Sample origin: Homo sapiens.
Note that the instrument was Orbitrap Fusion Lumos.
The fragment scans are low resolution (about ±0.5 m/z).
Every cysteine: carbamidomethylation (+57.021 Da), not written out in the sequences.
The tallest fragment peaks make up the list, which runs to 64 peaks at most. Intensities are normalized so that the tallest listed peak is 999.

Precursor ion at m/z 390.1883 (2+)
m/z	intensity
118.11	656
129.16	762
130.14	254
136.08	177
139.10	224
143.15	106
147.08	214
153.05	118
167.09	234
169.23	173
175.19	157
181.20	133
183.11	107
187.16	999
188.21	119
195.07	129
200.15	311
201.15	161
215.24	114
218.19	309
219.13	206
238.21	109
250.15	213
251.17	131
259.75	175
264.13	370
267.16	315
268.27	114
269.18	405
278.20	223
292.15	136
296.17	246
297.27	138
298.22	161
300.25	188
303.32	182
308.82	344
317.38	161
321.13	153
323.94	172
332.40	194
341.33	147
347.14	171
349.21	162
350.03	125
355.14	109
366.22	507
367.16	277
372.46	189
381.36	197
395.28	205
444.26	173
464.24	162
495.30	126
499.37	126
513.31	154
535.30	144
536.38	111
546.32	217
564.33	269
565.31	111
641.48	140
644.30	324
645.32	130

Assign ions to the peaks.
118.11 -> y1 +V, 200.15 -> b2 +KA, 464.24 -> b4 +S[Phospho]P, 183.11 -> b2-NH3, 269.18 -> b3-H3PO4, 349.21 -> b3-H2O, 366.22 -> b4-H3PO4, 564.33 -> b6-H3PO4, 644.30 -> b6-H2O, 341.33 -> parent-H3PO4++, 381.36 -> parent-H2O++, 565.31 -> b6-H3PO4 13C

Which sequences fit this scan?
{"KAS[Phospho]PPTV": "high, 99%"}

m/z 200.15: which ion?
The signal at m/z 200.15 corresponds to b2, namely the first 2 residues (KA), charge 1+.

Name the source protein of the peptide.
Puromycin-sensitive aminopeptidase (NPEPPS, P55786), residues 913 to 919.

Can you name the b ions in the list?
b2 and b4.

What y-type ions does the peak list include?
y1.